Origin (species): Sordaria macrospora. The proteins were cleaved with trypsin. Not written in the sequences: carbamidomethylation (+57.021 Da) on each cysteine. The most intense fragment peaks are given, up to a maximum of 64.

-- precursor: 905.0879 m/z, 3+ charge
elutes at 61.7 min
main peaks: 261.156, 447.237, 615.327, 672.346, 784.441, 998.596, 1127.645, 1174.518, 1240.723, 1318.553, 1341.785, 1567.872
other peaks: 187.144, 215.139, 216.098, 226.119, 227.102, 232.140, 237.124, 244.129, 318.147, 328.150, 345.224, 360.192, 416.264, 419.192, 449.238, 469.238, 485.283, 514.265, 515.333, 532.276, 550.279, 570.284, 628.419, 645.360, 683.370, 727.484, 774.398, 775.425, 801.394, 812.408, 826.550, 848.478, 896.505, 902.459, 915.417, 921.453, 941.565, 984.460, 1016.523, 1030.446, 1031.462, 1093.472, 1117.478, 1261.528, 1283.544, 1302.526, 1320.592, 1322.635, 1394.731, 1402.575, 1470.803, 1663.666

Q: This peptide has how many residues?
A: 25 residues long.

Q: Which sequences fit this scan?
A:
#1 LTYATLEQINTM[+15.9949]GSGSDNEGPAWNK	99%

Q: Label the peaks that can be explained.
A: a2 (187.144); b2 (215.139); int(NT) (216.098); int(GPA) (226.119); y2-17 (244.129); y2 (261.156); b3-18 (360.192); y3 (447.237); b4 (449.238); b5-18 (532.276); b5 (550.279); y5 (615.327); b6-18 (645.360); y6 (672.346); b7-18 (774.398); y7 (801.394); b8-18 (902.459); y8 (915.417); b9-17 (1016.523); y9 (1030.446); y10 (1117.478); y11 (1174.518); y12 (1261.528); y13 (1318.553); y16-17 (1663.666)
Apparently also in the isolation window: GGKPETLEGDVVLVAIGR, charge 2, m/z 905.51; its peaks: y2 (232.140); y3 (345.224); y4 (416.264); b5 (469.238); y5 (515.333); b6 (570.284); b7 (683.370); y7 (727.484); b8 (812.408); y8 (826.550); b10 (984.460); y10 (998.596); y11 (1127.645); y12 (1240.723); y15 (1567.872)